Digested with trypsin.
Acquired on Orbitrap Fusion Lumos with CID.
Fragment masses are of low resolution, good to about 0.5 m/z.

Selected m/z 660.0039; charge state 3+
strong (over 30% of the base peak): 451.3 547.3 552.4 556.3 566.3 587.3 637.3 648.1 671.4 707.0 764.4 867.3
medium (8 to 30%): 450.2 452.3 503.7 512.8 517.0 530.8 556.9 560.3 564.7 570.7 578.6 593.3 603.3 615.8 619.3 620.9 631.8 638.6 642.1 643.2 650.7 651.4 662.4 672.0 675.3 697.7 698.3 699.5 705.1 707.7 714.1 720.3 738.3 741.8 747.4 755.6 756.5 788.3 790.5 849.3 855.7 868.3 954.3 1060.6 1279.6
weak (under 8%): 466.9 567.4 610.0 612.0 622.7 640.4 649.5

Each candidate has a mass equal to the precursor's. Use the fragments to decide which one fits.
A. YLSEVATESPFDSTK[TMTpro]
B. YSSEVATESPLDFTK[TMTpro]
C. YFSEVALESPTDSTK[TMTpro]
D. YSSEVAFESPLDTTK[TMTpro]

B - YSSEVATESPLDFTK[TMTpro].

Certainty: confident, 99%
What each peak is: y1 at 451.3 | y2 at 552.4 | y3 at 699.5 | y6++ at 512.8 | y7++ at 556.3 | y8++ at 620.9 | y9++ at 671.4 | y10++ at 707.0 | y11++ at 756.5 | b5 at 566.3 | b6 at 637.3 | b7 at 738.3 | b8 at 867.3 | b12 at 1279.6 | b12++ at 640.4 | b13++ at 714.1 | b14++ at 764.4 | y8-H2O++ at 612.0 | b6-H2O at 619.3 | b14-H2O++ at 755.6 | y1 isotope at 452.3 | b5 isotope at 567.4 | b8 isotope at 868.3